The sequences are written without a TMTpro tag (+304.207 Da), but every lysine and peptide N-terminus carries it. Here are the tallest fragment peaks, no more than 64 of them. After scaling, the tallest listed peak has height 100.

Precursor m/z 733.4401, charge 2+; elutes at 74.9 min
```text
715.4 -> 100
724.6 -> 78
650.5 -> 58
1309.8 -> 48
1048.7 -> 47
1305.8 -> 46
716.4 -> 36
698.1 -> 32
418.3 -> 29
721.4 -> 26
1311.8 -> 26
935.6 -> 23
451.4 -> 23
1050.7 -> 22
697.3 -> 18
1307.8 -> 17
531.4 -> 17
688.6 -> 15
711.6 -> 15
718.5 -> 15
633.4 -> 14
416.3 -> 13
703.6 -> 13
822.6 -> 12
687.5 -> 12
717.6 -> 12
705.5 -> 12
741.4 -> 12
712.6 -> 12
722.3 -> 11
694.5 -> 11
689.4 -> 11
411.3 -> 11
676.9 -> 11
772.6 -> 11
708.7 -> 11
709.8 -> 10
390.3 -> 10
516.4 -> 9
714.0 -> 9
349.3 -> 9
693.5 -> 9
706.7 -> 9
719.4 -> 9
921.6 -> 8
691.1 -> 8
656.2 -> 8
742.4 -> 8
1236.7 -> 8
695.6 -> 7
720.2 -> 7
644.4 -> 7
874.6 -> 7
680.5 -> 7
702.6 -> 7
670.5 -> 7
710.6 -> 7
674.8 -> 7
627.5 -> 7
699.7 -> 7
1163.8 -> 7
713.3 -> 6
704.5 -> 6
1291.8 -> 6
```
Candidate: ILYQVELQR, probability 0.99
Elemental formula: C61[13C]7H113N15[15N]2O18 | Calculated monoisotopic mass: 1464.8625 Da | Precursor mass error: +2.1 ppm | Share of listed intensity explained: 28% | Backbone bonds with an ion: 8 of 8 | Protein: Protein still life, isoform SIF type 1 (sif, P91621) | Position in protein: 1201-1209 | Protein's organism: Drosophila melanogaster
What each peak is: 724.6: precursor-H2O(2+); 1048.7: y8; 418.3: b1; 935.6: y7; 1050.7: b6; 531.4: b2; 416.3: y3; 822.6: b4; 694.5: b3; 772.6: y6; 390.3: a1; 921.6: b5; 644.4: y5; 627.5: y5-NH3; 1163.8: b7; 1291.8: b8

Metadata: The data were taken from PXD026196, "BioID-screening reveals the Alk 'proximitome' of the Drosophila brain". The origin of the sample is Drosophila melanogaster. Streptavidin pull-down of biotinylated proteins from larval brains, on-bead LysC/trypsin digestion, TMTpro labelling, high-pH reversed-phase fractionation; nanoLC C18 on Orbitrap Fusion Lumos, data-dependent SPS-MS3 reporter quantitation. Recorded for this sample: material: larval brain; extract: streptavidin pull-down of biotinylated proteins. Digest: trypsin. Spectra were acquired by CID fragmentation; the instrument was Orbitrap Fusion Lumos. Fragment tolerance: 0.5 m/z.